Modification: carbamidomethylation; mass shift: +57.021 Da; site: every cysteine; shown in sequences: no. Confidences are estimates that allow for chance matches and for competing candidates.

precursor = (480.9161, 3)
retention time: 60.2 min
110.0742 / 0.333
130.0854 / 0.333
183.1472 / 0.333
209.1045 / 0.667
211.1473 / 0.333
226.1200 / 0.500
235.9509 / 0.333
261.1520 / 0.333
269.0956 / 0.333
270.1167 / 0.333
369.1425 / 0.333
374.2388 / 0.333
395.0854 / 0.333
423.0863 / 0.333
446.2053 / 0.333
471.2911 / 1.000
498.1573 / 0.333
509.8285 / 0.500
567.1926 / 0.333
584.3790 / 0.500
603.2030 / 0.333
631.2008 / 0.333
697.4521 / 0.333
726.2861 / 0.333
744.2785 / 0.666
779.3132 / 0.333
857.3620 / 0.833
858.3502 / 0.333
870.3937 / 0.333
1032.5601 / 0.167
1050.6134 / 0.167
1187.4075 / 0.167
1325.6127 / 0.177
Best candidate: DM(ox)CAHLLIPLNK 98%
Mods: oxidation on M2
Chemical formula: C62H105N17O18S2
Theoretical neutral mass: 1439.7265 Da
Explained intensity: 64%
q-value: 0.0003
Taxon: Arabidopsis thaliana
Observed mass: 1439.726 Da
Stretches of unproven order: D1-C3, A4-H5, N11-K12
Annotation:
y2 261.1520
y3 374.2388
y4 471.2911
y5 584.3790
y6 697.4521
y9(2+) 509.8285
b3 423.0863
b5 631.2008
b6 744.2785
b7 857.3620
y1-NH3 130.0854
b5-CH4SO 567.1926
b6-H2O 726.2861
a5 603.2030
internal IP-CO 183.1472
internal AH 209.1045
internal IP 211.1473
Imm-H 110.0742

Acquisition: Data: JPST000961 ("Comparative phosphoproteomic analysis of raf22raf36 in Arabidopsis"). Species of origin: Arabidopsis thaliana. The peptides come from proteins digested with trypsin. These spectra were measured on TripleTOF 5600.